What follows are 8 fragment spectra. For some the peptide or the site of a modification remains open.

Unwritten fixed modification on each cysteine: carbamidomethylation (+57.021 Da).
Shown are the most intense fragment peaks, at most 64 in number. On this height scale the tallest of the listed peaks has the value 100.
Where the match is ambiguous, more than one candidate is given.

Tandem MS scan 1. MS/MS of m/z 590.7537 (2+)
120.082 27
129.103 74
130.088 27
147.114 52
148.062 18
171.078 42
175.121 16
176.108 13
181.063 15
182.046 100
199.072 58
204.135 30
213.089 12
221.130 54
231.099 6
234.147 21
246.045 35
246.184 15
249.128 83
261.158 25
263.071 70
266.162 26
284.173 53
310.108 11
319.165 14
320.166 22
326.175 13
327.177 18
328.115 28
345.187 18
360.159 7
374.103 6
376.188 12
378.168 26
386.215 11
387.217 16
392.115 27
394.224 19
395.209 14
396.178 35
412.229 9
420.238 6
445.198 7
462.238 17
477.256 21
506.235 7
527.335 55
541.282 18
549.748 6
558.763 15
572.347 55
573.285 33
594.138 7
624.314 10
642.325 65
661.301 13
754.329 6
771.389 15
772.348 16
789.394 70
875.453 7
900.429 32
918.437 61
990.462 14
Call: DM[Oxidation]EFTEQHK
Assignment confidence: very strong
Alternative assignments: none
Cleavages seen: 7 of 8
Measured neutral mass: 1179.493 Da
Assignments:
y1 +K: 147.114
y2 +H: 284.173
y3 +Q: 412.229
y4 +E: 541.282
y5 +T: 642.325
y6 +F: 789.394
y7 +E: 918.437
b2 +DM[Oxidation]: 263.071
b3 +E: 392.115
y1-H2O: 129.103
y1-NH3: 130.088
y2-H2O: 266.162
y3-H2O: 394.224
y3-NH3: 395.209
y5-H2O: 624.314
y6-H2O: 771.389
y7-H2O: 900.429
b2-CH4SO: 199.072
b3-CH4SO: 328.115
b3-H2O: 374.103
EFT-H2O internal: 360.159
EFT internal: 378.168
F immonium: 120.082

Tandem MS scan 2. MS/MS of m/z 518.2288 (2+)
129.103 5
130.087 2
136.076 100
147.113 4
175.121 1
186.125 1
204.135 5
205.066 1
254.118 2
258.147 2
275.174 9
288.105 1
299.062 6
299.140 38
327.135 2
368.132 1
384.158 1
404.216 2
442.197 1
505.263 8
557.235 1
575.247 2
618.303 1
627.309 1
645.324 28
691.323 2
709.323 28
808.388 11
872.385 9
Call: YYGM[Oxidation]TEAGK
Assignment confidence: very strong
Alternative assignments: none
Cleavages seen: 8 of 8
Measured neutral mass: 1034.443 Da
Assignments:
y1 +K: 147.113
y2 +G: 204.135
y3 +A: 275.174
y4 +E: 404.216
y5 +T: 505.263
y7 +GM[Oxidation]: 709.323
y8 +Y: 872.385
b2 +YY: 327.135
b3 +G: 384.158
y1-H2O: 129.103
y1-NH3: 130.087
y2-H2O: 186.125
y3-NH3: 258.147
y7-CH4SO: 645.324
y8-CH4SO: 808.388
a2: 299.140
GM[Oxidation] internal: 205.066
YGM[Oxidation] internal: 368.132
Y immonium: 136.076

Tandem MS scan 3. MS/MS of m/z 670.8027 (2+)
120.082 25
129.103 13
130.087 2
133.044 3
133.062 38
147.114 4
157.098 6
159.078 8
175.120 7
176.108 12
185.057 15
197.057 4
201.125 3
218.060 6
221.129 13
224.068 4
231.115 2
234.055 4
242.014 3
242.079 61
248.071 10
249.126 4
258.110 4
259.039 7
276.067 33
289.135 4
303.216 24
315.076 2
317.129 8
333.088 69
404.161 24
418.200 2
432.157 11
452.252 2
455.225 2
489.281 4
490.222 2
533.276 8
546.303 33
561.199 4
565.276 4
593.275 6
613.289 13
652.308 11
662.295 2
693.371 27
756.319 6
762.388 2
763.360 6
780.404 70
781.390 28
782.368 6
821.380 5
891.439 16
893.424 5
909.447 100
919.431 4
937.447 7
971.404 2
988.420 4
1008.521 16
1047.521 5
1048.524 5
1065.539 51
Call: DCGVESFGADRK
Assignment confidence: very strong
Alternative assignments: none
Cleavages seen: 10 of 11
Measured neutral mass: 1339.591 Da
Assignments:
y1 +K: 147.114
y2 +R: 303.216
y4 +AD: 489.281
y5 +G: 546.303
y6 +F: 693.371
y7 +S: 780.404
y8 +E: 909.447
y8^2: 455.225
y9 +V: 1008.521
y10 +G: 1065.539
y10^2: 533.276
y11^2 +C: 613.289
b2 +DC: 276.067
b3 +G: 333.088
b4 +V: 432.157
b5 +E: 561.199
y1-H2O: 129.103
y1-NH3: 130.087
y7-H2O: 762.388
y8-H2O: 891.439
y10-H2O: 1047.521
b3-H2O: 315.076
a2: 248.071
a4: 404.161
parent-NH3^2: 662.295
GV internal: 157.098
CG internal: 218.060
CGV internal: 317.129
F immonium: 120.082
C(cam) immonium: 133.044
y10-H2O M+1: 1048.524

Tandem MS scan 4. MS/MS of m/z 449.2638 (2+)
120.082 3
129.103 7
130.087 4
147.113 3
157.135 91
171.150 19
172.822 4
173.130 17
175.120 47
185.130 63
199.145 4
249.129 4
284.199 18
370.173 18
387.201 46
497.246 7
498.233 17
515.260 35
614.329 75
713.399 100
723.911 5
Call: AIVVQPDR
Assignment confidence: very strong
Alternative assignments: none
Cleavages seen: 5 of 7
Measured neutral mass: 896.513 Da
Assignments:
y1 +R: 175.120
y3 +PD: 387.201
y4 +Q: 515.260
y5 +V: 614.329
y6 +V: 713.399
b2 +AI: 185.130
b3 +V: 284.199
y3-NH3: 370.173
y4-H2O: 497.246
y4-NH3: 498.233
y4-H2O^2: 249.129
a2: 157.135
VV-CO internal: 171.150
VV internal: 199.145

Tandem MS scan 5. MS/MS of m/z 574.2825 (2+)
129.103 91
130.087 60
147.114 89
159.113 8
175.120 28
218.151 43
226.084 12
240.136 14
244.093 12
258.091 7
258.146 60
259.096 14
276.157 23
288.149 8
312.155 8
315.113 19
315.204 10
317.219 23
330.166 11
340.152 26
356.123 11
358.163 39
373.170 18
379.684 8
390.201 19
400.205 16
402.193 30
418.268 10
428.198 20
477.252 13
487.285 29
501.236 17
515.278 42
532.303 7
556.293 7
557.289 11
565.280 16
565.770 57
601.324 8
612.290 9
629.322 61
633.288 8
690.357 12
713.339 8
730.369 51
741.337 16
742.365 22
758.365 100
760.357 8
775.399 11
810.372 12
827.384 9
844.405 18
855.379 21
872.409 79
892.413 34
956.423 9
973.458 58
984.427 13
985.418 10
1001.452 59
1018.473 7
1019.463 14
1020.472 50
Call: RMNLNENEK
Assignment confidence: very strong
Alternative assignments: none
Cleavages seen: 7 of 8
Measured neutral mass: 1146.550 Da
Assignments:
y1 +K: 147.114
y2 +E: 276.157
y3 +N: 390.201
y5 +NE: 633.288
b2 +RM: 288.149
b3 +N: 402.193
b4 +L: 515.278
b4^2: 258.146
b5 +N: 629.322
b6 +E: 758.365
b6^2: 379.684
b7 +N: 872.409
b8 +E: 1001.452
y1-H2O: 129.103
y1-NH3: 130.087
y3-NH3: 373.170
y4-H2O: 501.236
b5-NH3: 612.290
b6-NH3: 741.337
b7-NH3: 855.379
b7-NH3^2: 428.198
b8-NH3: 984.427
a4: 487.285
a5: 601.324
a6: 730.369
a8: 973.458
parent-H2O^2: 565.280
parent-NH3^2: 565.770
NE-H2O internal: 226.084
NE internal: 244.093

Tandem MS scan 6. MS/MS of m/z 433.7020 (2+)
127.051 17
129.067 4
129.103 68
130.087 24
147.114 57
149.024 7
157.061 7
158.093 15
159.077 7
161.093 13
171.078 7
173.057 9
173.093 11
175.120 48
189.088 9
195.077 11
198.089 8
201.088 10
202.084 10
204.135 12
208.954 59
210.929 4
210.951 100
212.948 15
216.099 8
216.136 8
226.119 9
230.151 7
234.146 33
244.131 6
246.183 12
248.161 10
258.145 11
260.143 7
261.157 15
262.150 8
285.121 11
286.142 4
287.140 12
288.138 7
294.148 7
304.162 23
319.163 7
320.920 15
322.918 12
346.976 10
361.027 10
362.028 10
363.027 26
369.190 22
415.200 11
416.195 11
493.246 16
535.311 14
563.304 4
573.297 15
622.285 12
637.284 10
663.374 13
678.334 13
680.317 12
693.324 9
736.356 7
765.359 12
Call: TQDVEM[Oxidation]K
Assignment confidence: moderate
Alternative assignments: none
Measured neutral mass: 865.389 Da
Assignments:
y1 +K: 147.114
y2 +M[Oxidation]: 294.148
y5 +DVE: 637.284
y6 +Q: 765.359
y1-H2O: 129.103
y1-NH3: 130.087
y2-CH4SO: 230.151

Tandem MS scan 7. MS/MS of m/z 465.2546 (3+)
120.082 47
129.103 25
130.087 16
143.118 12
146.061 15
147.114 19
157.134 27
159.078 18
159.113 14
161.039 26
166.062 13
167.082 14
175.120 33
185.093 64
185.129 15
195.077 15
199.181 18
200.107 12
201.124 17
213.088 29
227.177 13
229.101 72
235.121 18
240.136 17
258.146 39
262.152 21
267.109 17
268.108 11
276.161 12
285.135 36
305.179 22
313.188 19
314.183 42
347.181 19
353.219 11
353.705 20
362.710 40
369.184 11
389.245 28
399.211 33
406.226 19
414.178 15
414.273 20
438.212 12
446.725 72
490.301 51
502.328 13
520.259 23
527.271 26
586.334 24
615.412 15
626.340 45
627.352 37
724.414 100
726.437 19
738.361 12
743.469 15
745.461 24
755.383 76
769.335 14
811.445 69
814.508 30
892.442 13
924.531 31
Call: DPSGLLSPHTITR
Assignment confidence: very strong
Alternative assignments: none
Cleavages seen: 7 of 12
Measured neutral mass: 1392.742 Da
Assignments:
y1 +R: 175.120
y4 +TIT: 490.301
y5^2 +H: 314.183
y6 +P: 724.414
y6^2: 362.710
y7 +S: 811.445
y7^2: 406.226
y8 +L: 924.531
b2 +DP: 213.088
y5-H2O^2: 305.179
y6-H2O^2: 353.705
b2-H2O: 195.077
a2: 185.093
SGL-H2O internal: 240.136
SGL internal: 258.146

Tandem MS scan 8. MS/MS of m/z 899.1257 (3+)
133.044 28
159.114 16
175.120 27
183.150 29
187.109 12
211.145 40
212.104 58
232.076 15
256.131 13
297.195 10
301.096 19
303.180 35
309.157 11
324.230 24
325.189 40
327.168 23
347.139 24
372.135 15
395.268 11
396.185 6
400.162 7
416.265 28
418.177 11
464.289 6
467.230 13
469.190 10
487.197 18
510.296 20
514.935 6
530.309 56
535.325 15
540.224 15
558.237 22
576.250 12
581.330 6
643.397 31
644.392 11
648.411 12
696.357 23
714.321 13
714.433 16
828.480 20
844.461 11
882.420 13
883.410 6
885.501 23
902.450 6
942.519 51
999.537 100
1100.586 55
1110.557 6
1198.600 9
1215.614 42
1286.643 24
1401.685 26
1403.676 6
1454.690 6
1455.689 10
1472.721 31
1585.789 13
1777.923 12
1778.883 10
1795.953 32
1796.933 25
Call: SVCASAPNIPIIADADTGGGNALNIQR
Assignment confidence: very strong
Alternative assignments: none
Cleavages seen: 21 of 26
Measured neutral mass: 2694.355 Da
Assignments:
y1 +R: 175.120
y2 +Q: 303.180
y3 +I: 416.265
y4 +N: 530.309
y5 +L: 643.397
y6 +A: 714.433
y7 +N: 828.480
y8 +G: 885.501
y9 +G: 942.519
y10 +G: 999.537
y11 +T: 1100.586
y12 +D: 1215.614
y13 +A: 1286.643
y14 +D: 1401.685
y15 +A: 1472.721
y16 +I: 1585.789
y18 +PI: 1795.953
b2 +SV: 187.109
b3 +C: 347.139
b4 +A: 418.177
b6 +SA: 576.250
b11: 1110.557
y12-NH3: 1198.600
y15-H2O: 1454.690
y15-NH3: 1455.689
y18-H2O: 1777.923
b4-H2O: 400.162
b5-H2O: 487.197
b6-H2O: 558.237
b9-H2O: 882.420
b9-NH3: 883.410
a2: 159.114
IP-CO internal: 183.150
IP internal: 211.145
PN internal: 212.104
CA internal: 232.076
SAP internal: 256.131
IPI internal: 324.230
PNI internal: 325.189
ASAP internal: 327.168
PIIA internal: 395.268
PIIAD internal: 510.296
PNIPI internal: 535.325
PIIADA internal: 581.330
PNIPII internal: 648.411
C(cam) immonium: 133.044

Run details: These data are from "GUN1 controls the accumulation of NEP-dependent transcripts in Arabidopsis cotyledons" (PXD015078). Sample: Arabidopsis thaliana. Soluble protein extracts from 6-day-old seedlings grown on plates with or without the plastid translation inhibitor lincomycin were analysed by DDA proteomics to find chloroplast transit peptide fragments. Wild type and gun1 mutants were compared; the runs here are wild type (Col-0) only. The digestion used trypsin. Instrument used: Q Exactive.